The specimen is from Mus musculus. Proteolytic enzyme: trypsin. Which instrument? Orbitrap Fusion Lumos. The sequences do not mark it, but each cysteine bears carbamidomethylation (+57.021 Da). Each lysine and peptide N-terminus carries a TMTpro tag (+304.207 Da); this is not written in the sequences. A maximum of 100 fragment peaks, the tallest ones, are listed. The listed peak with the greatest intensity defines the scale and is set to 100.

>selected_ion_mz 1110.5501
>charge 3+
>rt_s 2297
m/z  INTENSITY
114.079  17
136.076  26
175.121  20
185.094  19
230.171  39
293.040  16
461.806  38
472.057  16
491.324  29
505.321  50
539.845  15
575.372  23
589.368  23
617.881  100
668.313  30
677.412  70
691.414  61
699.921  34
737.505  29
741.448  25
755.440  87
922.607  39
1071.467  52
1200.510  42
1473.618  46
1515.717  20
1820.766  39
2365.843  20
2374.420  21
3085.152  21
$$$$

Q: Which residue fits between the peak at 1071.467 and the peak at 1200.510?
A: With a residue mass of 129.043, glutamate (E) matches the gap of 129.043.

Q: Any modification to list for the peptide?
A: No, there is none to report.

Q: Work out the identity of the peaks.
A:
ion	m/z
y1	175.121
y5	668.313
y9	1071.467
y10	1200.510
y13	1473.618
y16	1820.766
b3	922.607
b3++	461.806
b4++	505.321
b6++	589.368
b7++	617.881
b8++	691.414
b9++	755.440
internal SP	185.094
imm Y	136.076

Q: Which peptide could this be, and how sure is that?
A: KANSPAGFQPSYGSEEGTNMGSWYR
ID confidence: 99%

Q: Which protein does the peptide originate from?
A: G-protein coupled receptor-associated sorting protein 1 (Gprasp1, Q5U4C1), residues 150 to 174.